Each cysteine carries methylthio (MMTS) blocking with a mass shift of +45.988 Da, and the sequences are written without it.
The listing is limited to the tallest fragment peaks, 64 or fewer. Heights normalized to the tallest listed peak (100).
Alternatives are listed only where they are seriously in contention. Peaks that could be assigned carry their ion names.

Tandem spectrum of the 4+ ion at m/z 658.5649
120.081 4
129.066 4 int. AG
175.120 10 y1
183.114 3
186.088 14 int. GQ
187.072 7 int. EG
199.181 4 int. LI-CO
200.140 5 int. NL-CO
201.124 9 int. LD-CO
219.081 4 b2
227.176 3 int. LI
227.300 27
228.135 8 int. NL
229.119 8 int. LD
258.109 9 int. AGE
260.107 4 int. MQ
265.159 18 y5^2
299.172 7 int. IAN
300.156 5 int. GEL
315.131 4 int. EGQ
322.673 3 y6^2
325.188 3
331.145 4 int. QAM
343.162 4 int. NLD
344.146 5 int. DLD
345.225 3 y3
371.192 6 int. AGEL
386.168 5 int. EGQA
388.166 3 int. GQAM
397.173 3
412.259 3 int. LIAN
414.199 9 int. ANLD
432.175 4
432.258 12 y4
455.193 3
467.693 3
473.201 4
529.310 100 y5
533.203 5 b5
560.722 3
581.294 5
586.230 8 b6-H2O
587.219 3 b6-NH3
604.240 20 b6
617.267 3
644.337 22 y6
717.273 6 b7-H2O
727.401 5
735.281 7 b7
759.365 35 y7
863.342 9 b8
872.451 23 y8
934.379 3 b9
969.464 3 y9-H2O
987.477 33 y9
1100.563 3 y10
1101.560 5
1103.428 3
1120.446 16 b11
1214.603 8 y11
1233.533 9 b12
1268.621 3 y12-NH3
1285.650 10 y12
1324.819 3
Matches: {"MSEGQAMQAGELIANLDLDDPSAVR": "99%"}
Chemical formula: C108H179N31O41S2; Precursor error: -0.4 ppm; Bonds covered: 19 of 24

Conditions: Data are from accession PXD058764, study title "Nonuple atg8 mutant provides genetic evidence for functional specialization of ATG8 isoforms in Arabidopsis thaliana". The origin of the sample is Arabidopsis thaliana. Recorded for this sample: strain: Col-0; material: seedlings, 7-day-old; extract: streptavidin pull-down of biotinylated proteins, on-bead trypsin digest. enzyme=trypsin. Instrument: Orbitrap Exploris 480 (fragmentation by HCD).